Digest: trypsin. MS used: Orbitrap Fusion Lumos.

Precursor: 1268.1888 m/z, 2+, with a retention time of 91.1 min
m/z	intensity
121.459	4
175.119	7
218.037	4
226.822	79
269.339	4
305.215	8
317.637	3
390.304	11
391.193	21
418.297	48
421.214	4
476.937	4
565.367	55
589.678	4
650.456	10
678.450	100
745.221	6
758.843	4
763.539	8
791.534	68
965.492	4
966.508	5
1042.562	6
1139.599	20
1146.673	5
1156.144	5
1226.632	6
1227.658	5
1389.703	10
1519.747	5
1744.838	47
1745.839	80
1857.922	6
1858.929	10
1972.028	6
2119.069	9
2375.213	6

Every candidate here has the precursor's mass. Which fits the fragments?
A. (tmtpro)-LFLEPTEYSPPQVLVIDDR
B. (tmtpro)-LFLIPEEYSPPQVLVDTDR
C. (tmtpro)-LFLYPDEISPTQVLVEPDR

B
The number of matched b and y ions is 5 for A, 12 for B and 5 for C.

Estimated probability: 99%
Identified fragments:
678.45 → b3
1745.84 → y15 isotope
791.53 → b4
565.37 → b2
418.30 → b1
1744.84 → y15
391.19 → y3
1139.60 → y10
390.30 → a1
1858.93 → y16 isotope
650.46 → a3
1389.70 → y12
763.54 → a4
305.22 → tag ion
175.12 → y1
1226.63 → y11
1857.92 → y16
1146.67 → b7